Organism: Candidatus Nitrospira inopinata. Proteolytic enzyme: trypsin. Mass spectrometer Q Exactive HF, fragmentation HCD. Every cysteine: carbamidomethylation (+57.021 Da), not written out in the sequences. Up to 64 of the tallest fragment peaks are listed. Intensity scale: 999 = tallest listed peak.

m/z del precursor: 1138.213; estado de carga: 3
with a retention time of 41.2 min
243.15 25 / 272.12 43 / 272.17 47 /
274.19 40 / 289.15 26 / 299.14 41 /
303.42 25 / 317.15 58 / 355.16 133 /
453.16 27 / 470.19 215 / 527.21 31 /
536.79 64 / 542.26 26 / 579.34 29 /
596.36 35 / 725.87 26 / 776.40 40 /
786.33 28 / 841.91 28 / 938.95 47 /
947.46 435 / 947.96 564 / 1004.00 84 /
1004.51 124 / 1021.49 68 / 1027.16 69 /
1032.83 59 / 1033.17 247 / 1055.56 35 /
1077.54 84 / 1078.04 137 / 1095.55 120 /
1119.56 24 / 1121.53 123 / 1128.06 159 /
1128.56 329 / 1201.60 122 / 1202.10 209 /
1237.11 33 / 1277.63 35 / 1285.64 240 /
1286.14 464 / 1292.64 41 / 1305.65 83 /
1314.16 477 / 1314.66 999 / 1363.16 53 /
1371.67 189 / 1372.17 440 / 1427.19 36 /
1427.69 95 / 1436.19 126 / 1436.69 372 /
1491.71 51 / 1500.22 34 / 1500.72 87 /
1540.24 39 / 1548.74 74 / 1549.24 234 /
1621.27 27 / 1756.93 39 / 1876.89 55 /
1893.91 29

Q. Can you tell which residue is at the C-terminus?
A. R, arginine.

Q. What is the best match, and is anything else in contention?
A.
1. ATGSPQEDGPAFTFIPNMTGTGYPQNHPARPR 99%

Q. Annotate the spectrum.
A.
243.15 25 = unassigned / 272.12 43 = unassigned / 272.17 47 = y2 /
274.19 40 = unassigned / 289.15 26 = a4 / 299.14 41 = b4-H2O /
303.42 25 = unassigned / 317.15 58 = b4 / 355.16 133 = internal PQE /
453.16 27 = unassigned / 470.19 215 = internal PQED / 527.21 31 = internal PQEDG /
536.79 64 = y9 2+ / 542.26 26 = b6 / 579.34 29 = y5-NH3 /
596.36 35 = y5 / 725.87 26 = y13 2+ / 776.40 40 = y14 2+ /
786.33 28 = b8 / 841.91 28 = y15 2+ / 938.95 47 = y17-NH3 2+ /
947.46 435 = y17 2+ / 947.96 564 = y17 2+ M+1 / 1004.00 84 = y18 2+ /
1004.51 124 = y18 2+ M+1 / 1021.49 68 = unassigned / 1027.16 69 = unassigned /
1032.83 59 = unassigned / 1033.17 247 = unassigned / 1055.56 35 = y9-NH3 /
1077.54 84 = y19 2+ / 1078.04 137 = y19 2+ M+1 / 1095.55 120 = unassigned /
1119.56 24 = y20-NH3 2+ / 1121.53 123 = unassigned / 1128.06 159 = y20 2+ /
1128.56 329 = y20 2+ M+1 / 1201.60 122 = y21 2+ / 1202.10 209 = y21 2+ M+1 /
1237.11 33 = y22 2+ / 1277.63 35 = unassigned / 1285.64 240 = y23 2+ /
1286.14 464 = y23 2+ M+1 / 1292.64 41 = unassigned / 1305.65 83 = y24-NH3 2+ /
1314.16 477 = y24 2+ / 1314.66 999 = y24 2+ M+1 / 1363.16 53 = y25-NH3 2+ /
1371.67 189 = y25 2+ / 1372.17 440 = y25 2+ M+1 / 1427.19 36 = y26-H2O 2+ /
1427.69 95 = y26-NH3 2+ / 1436.19 126 = y26 2+ / 1436.69 372 = y26 2+ M+1 /
1491.71 51 = y27-NH3 2+ / 1500.22 34 = y27 2+ / 1500.72 87 = y27 2+ M+1 /
1540.24 39 = y28-NH3 2+ / 1548.74 74 = y28 2+ / 1549.24 234 = y28 2+ M+1 /
1621.27 27 = unassigned / 1756.93 39 = unassigned / 1876.89 55 = y17-NH3 /
1893.91 29 = y17